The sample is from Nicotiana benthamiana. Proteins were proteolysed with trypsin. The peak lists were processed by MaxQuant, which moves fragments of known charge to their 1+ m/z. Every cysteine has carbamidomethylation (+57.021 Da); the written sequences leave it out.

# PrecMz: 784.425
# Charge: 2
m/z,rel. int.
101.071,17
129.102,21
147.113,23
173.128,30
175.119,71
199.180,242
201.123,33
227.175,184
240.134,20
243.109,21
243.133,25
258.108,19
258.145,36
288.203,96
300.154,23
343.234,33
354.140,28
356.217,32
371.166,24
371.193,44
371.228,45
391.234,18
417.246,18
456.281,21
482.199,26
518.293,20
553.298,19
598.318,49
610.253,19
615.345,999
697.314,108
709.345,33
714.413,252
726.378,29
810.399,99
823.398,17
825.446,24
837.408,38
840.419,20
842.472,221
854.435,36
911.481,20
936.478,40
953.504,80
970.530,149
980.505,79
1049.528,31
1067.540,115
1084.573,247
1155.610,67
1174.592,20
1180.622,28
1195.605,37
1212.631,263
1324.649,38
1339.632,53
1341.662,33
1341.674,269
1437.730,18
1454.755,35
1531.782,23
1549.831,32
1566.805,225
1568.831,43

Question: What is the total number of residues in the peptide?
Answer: The peptide has 14 residues.

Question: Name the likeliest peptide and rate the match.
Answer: ILEGANQQVPTELR
Estimated probability: 0.99

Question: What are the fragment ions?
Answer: {"615.345": "y5", "1341.674": "y12", "1212.631": "y11", "714.413": "y6", "1084.573": "y9", "199.180": "a2", "842.472": "y7", "227.175": "b2", "970.530": "y8", "1067.540": "y9-NH3", "288.203": "y2", "953.504": "b9", "175.119": "y1", "1155.610": "y10", "598.318": "b6", "371.193": "int LEGA", "936.478": "b9-NH3", "837.408": "b8-NH3", "1324.649": "y12-NH3", "1195.605": "y11-NH3", "854.435": "b8", "1454.755": "y13", "709.345": "b7-NH3", "356.217": "b3", "726.378": "b7", "243.133": "int LE", "825.446": "y7-NH3", "371.166": "int NQQ", "300.154": "int LEG", "243.109": "int NQ", "518.293": "y4", "258.108": "int EGA", "417.246": "y3", "1437.730": "y13-NH3", "101.071": "Imm-Q"}